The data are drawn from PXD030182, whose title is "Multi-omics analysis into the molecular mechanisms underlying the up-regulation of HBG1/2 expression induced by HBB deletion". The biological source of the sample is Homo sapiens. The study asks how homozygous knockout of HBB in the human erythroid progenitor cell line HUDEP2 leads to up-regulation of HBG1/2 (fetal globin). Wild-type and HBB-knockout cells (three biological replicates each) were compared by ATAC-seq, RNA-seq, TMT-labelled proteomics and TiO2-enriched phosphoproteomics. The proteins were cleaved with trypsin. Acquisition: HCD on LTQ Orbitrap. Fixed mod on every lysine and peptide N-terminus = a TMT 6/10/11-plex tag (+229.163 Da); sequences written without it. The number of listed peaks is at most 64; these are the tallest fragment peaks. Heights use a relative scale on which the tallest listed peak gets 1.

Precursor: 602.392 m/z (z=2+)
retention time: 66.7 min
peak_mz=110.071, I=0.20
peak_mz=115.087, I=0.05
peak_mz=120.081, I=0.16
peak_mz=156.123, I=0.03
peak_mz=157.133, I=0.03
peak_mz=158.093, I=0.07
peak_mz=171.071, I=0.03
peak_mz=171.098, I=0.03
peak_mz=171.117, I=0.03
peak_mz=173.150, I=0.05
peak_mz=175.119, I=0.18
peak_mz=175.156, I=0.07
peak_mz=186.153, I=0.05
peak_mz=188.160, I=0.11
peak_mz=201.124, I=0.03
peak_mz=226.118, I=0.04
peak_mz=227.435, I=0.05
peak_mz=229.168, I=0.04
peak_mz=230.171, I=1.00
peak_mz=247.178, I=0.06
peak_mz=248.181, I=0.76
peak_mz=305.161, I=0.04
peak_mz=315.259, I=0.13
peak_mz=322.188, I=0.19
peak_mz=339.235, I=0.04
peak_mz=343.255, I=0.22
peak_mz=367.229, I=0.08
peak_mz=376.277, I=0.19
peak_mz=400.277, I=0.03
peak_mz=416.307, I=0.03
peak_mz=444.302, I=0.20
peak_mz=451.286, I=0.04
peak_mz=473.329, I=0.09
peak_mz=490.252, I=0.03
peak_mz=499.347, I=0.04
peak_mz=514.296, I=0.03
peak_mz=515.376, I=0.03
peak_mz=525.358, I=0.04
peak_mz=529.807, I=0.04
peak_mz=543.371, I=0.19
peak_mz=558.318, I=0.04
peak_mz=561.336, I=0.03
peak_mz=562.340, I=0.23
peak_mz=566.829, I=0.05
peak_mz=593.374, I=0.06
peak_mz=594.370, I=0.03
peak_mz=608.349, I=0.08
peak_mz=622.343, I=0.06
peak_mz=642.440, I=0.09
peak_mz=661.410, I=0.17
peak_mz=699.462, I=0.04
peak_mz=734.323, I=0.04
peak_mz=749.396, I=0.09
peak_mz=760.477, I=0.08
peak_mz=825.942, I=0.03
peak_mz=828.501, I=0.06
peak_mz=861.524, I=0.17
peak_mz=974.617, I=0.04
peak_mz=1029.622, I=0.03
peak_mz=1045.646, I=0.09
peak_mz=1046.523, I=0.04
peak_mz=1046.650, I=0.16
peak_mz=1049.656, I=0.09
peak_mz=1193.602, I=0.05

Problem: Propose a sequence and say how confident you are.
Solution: LTVVGEK
Reliability: high

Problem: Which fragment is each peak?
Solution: 376.277 = y1, 562.340 = y3, 661.410 = y4, 760.477 = y5, 861.524 = y6, 343.255 = b1, 444.302 = b2, 543.371 = b3, 642.440 = b4, 699.462 = b5, 828.501 = b6, 525.358 = b3-H2O, 315.259 = a1, 416.307 = a2, 515.376 = a3, 230.171 = intact tag

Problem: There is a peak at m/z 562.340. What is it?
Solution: The ion observed at m/z 562.340 is y3. It represents the last 3 residues (GEK), charge 1+.

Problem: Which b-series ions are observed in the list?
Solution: b1, b2, b3, b4, b5 and b6.

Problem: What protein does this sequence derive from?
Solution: Set1/Ash2 histone methyltransferase complex subunit ASH2 (ASH2L, Q9UBL3), residues 399 to 405.